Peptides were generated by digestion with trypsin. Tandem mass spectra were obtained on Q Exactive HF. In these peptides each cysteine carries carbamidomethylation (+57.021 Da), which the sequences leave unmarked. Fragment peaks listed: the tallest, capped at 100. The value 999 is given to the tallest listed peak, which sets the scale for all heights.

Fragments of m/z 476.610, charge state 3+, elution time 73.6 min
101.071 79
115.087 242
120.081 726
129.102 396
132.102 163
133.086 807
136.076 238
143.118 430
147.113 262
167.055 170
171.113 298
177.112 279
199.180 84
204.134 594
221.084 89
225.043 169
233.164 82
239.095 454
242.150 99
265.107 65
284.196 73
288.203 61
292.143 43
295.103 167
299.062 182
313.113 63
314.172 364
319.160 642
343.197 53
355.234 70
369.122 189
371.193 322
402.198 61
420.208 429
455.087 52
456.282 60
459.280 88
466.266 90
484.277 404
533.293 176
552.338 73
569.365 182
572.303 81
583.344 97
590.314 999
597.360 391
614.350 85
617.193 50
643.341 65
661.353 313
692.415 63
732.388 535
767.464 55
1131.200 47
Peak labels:
y1 +K: 147.113
y2 +G: 204.134
y3 +N[Deamidated]: 319.160
y4 +T: 420.208
y5 +L: 533.293
y6 +G: 590.314
y7 +A: 661.353
y8 +A: 732.388
b2 +IG: 171.113
b6: 583.344
b8 +IA: 767.464
y1-H2O: 129.102
y4-H2O: 402.198
y6-H2O: 572.303
y7-H2O: 643.341
a2: 143.118
int(AGL): 242.150
int(AEL): 314.172
int(AGLT): 343.197
Hits: {"IGVAELIAAGLTN[Deamidated]GK": 0.99}
PTMs: deamidation on N13
Molecular formula: C63H110N16O21
Cleavages seen: 10 of 14
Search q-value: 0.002
Precursor neutral mass: 1426.808 Da
Residues whose order the peaks leave open: I1-G2, V3-L6